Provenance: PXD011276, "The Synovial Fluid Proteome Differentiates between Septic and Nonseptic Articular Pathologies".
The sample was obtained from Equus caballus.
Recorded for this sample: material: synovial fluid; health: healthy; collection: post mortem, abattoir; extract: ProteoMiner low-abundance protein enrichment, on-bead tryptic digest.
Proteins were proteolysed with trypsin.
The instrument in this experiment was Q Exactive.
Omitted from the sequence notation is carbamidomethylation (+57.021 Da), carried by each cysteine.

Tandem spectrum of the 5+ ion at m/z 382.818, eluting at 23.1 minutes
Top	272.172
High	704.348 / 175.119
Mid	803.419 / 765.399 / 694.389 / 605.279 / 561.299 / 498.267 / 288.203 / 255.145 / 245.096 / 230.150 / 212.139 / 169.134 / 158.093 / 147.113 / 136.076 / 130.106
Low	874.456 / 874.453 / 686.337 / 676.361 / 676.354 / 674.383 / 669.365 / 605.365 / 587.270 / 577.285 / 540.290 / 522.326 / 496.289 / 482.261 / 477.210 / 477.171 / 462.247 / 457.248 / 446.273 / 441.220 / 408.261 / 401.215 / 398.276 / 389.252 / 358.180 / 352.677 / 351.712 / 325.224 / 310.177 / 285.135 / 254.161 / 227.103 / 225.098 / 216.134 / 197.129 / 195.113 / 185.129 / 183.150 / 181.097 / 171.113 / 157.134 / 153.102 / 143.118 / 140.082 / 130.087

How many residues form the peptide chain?
It has 18 residues.

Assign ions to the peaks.
VA-CO internal	143.118
AL-CO internal	157.134
y1-NH3	158.093
PV-CO internal	169.134
VA internal	171.113
y1	175.119
AL internal	185.129
PV internal	197.129
TK-H2O internal	212.139
SH internal	225.098
PE internal	227.103
TK internal	230.150
y2-H2O	254.161
y2-NH3	255.145
y2	272.172
KPV internal	325.224
b7(2+)	352.677
y3	401.215
y4	498.267
a6	577.285
b6-H2O	587.270
b6	605.279
a7	676.354
b7-H2O	686.337
y6	694.389
b7	704.348
b8	803.419
b9	874.453

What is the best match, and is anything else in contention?
#1 VSHHSGVVALTKPVPEPR (prob. 99%)

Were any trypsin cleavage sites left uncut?
No missed cleavages.

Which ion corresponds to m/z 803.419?
The m/z 803.419 peak is b8, meaning the first 8 residues (VSHHSGVV), charge 1+.